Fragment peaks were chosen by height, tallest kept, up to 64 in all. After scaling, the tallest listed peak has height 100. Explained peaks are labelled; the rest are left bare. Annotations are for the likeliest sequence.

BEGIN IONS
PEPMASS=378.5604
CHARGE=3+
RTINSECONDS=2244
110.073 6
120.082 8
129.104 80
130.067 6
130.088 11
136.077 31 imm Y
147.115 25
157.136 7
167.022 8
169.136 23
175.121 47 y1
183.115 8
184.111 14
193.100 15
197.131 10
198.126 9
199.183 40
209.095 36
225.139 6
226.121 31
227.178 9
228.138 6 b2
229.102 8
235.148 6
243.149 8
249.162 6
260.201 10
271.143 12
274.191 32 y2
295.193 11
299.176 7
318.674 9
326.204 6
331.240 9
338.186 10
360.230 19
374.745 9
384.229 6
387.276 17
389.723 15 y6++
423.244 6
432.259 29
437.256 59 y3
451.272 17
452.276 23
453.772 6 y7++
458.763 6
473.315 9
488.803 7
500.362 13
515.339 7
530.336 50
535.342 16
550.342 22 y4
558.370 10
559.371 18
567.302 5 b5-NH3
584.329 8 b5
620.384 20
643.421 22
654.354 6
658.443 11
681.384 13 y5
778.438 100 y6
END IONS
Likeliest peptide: LNKPMIYVR
Confidence in the match: 99%
Formula: C52H88N14O12S
Precursor error: +14.7 ppm
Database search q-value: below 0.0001
Residues whose order the peaks leave open: L1-N2

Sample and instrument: The sample: material: bacterial cells; medium: meat simulation medium; time: exponential growth phase. Protease for the digest: trypsin. Tandem mass spectra were obtained on Q Exactive HF-X by means of HCD fragmentation.